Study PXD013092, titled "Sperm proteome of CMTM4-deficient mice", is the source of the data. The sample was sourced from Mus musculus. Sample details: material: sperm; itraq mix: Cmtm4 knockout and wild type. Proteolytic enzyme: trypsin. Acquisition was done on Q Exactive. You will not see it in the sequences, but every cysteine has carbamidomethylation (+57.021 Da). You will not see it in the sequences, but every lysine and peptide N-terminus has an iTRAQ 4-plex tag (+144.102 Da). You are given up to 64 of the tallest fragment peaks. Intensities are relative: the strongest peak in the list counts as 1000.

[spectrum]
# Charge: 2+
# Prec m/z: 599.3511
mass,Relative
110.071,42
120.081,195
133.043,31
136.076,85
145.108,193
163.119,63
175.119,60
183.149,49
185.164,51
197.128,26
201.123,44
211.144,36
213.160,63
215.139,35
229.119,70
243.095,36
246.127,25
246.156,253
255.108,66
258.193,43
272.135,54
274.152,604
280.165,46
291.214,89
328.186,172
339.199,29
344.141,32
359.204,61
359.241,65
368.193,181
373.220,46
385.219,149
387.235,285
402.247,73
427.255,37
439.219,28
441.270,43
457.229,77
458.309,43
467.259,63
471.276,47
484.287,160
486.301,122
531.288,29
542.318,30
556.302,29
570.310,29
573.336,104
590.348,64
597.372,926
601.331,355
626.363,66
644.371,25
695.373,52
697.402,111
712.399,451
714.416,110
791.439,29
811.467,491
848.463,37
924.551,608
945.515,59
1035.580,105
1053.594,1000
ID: EIVDLVLD[Dehydrated]R
Match probability: 0.90
PTMs: dehydration on D8 | Calculated monoisotopic mass: 1196.6887 Da | Intensity explained: 68% | Backbone bonds with an ion: 8 of 8 | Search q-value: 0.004 | Protein match: Tubulin alpha-3 chain (Tuba3a, P05214) | Residues: 113-121 | Measured neutral mass: 1196.688 Da
Ions assigned:
* 597.372 = y5
* 924.551 = y8
* 274.152 = b1
* 811.467 = y7
* 712.399 = y6
* 601.331 = b4
* 387.235 = b2
* 246.156 = a1
* 145.108 = whole tag
* 368.193 = y3-NH3
* 328.186 = int. IVD
* 484.287 = y4
* 385.219 = y3
* 486.301 = b3
* 714.416 = b5
* 573.336 = a4
* 229.119 = int. DL
* 255.108 = y2-NH3
* 359.241 = a2
* 590.348 = precursor-H2O++
* 467.259 = y4-NH3
* 213.160 = int. IV
* 175.119 = y1
* 272.135 = y2
* 695.373 = y6-NH3
* 185.164 = int. IV-CO
* 201.123 = int. DL-CO
* 441.270 = int. IVDL
* 458.309 = a3
* 427.255 = int. VDLV